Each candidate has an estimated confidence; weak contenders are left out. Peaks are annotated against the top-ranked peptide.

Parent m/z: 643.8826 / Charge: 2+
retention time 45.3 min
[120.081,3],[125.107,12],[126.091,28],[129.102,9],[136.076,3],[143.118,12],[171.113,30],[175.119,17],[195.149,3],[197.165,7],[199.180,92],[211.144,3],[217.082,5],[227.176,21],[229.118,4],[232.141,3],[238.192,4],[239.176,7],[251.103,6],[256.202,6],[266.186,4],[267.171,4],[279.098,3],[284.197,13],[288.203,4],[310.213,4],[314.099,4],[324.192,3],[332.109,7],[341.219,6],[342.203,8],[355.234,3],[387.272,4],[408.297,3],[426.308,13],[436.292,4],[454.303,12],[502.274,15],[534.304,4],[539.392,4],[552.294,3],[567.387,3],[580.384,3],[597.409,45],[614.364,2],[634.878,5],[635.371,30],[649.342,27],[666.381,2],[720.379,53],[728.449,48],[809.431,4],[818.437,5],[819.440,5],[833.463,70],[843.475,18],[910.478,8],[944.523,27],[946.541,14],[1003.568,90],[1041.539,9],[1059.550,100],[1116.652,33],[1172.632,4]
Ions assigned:
ion	m/z
y1	175.119
y2	232.141
y5	502.274
y6	649.342
y7	720.379
y8	833.463
y9	946.541
y10	1003.568
y11	1116.652
b1	171.113
b2	284.197
b3	341.219
b4	454.303
b5	567.387
b2-H2O	266.186
b2-NH3	267.171
b3-NH3	324.192
b4-H2O	436.292
a1	143.118
a2	256.202
a4	426.308
a5	539.392
prec-H2O^2	634.878
prec-NH3^2	635.371
int. IL-CO	199.180
int. IL	227.176
int. GILA	355.234
immonium F	120.081
ID: [Acetyl]-KLGILAFGNVGR - 0.85
PTMs: acetylation on the N-terminus
Chemical formula: C59H99N17O15
Backbone bonds with an ion: 9 of 11
Order not fixed by the main ion series: G8-V10

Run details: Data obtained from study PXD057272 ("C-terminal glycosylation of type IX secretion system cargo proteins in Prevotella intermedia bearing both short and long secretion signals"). The sample analysed here came from Prevotella intermedia ATCC 25611 = DSM 20706. Conditions of this sample: strain: ATCC 25611; medium: brain-heart infusion and tryptic soy broth with hemin, vitamin K and cysteine; time: 24 h growth. enzyme=trypsin. Data were collected on Orbitrap Fusion Lumos.